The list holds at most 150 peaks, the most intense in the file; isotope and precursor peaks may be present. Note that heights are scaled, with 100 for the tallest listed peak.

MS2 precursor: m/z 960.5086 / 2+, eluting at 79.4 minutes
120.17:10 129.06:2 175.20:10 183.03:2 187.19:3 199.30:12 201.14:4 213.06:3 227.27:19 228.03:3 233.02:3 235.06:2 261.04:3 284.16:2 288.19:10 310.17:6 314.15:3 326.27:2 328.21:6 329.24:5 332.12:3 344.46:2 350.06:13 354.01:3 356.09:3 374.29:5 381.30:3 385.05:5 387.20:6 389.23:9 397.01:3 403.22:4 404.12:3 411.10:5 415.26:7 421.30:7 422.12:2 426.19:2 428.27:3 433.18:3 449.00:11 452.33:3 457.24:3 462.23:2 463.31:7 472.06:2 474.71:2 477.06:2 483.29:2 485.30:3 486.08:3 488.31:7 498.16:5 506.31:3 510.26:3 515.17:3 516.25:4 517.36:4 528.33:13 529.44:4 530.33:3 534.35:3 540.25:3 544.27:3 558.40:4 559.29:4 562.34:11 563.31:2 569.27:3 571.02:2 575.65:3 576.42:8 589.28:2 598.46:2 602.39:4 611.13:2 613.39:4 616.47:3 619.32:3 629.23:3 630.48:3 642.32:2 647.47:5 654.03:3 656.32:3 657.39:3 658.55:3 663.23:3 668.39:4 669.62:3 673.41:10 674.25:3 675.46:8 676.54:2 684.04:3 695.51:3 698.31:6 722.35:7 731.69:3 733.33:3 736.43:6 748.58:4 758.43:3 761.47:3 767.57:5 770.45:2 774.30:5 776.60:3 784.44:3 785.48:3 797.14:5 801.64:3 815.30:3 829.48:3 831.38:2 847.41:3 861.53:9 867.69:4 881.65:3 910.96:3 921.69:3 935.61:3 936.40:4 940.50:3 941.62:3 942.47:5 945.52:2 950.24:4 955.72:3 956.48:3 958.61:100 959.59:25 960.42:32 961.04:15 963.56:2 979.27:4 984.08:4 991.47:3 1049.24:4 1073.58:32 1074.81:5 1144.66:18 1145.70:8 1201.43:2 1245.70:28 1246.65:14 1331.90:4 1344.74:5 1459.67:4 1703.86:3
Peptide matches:
* LLFSDVTADPSTGQVTLR - 0.99
Theoretical neutral mass: 1919.0000 Da
Precursor mass error: +1.4 ppm
Explained intensity: 32%
Cleavages seen: 14 of 17
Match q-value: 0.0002
Measured neutral mass: 1919.003 Da
Stretches of unproven order: D9-P10, S11-T12
Peaks accounted for: [(1073.58, "y10"), (1245.70, "y12"), (227.27, "b2"), (1144.66, "y11"), (1246.65, "y12 isotope"), (528.33, "y10-H2O 2+"), (199.30, "a2"), (288.19, "y2"), (120.17, "imm. F"), (673.41, "y6"), (175.20, "y1"), (389.23, "y3"), (861.53, "y8"), (675.46, "b6"), (576.42, "b5"), (1145.70, "y11 isotope"), (488.31, "y4"), (1344.74, "y13"), (647.47, "a6"), (374.29, "b3"), (1459.67, "y14"), (558.40, "b5-H2O"), (657.39, "b6-H2O"), (776.60, "b7"), (616.47, "y5"), (674.25, "y6 isotope"), (758.43, "b7-H2O"), (829.48, "b8-H2O"), (598.46, "y5-H2O"), (945.52, "b9-NH3"), (676.54, "b6 isotope")]

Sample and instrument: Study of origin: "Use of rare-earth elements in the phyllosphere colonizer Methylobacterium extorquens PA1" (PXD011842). Sample origin: Methylorubrum extorquens PA1. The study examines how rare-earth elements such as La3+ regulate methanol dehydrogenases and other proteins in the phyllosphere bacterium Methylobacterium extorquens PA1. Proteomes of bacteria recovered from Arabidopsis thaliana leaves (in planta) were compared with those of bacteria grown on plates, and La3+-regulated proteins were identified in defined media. The sample: strain: PA1; material: bacterial cells. Digestion was done with trypsin. Instrument: Orbitrap Fusion (fragmentation by HCD). The fragment scans are low resolution (about ±0.5 m/z).